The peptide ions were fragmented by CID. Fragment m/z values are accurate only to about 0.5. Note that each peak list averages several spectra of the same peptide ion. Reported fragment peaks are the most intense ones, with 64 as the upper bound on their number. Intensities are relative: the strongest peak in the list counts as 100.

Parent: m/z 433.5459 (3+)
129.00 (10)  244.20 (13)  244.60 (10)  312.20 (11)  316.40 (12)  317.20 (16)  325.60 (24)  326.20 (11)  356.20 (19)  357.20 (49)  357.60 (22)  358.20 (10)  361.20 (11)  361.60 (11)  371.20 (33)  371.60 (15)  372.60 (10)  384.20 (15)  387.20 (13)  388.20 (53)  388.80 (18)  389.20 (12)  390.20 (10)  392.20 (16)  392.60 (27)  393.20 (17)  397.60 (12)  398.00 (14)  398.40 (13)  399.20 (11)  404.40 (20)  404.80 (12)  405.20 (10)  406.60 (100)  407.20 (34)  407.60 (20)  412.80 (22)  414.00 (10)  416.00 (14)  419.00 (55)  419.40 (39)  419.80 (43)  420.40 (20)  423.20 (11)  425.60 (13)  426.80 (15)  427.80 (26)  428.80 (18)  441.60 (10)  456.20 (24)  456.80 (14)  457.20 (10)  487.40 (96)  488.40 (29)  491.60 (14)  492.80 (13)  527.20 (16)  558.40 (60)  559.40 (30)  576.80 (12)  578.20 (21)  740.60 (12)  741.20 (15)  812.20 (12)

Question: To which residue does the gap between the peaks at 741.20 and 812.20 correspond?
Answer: Gap of 71.00 observed, consistent with residue mass 71.04 for alanine (A).

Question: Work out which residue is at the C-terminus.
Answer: K, lysine.

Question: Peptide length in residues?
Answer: It contains 11 residues.

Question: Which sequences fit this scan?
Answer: KEC(cam)C(cam)YAVAAVK
Probability correct: 99%
Close rivals: none close

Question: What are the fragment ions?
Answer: y5++ at 244.20, y3 at 317.20, y7++ at 361.20, b5++ at 371.20, y4 at 388.20, b6++ at 406.60, parent-H2O+++ at 427.80, b7++ at 456.20, y5 at 487.40, y5 isotope at 488.40, b9++ at 527.20, y6 at 558.40, b10++ or y10-H2O++ at 576.80, b4 at 578.20, b5 at 741.20, b6 at 812.20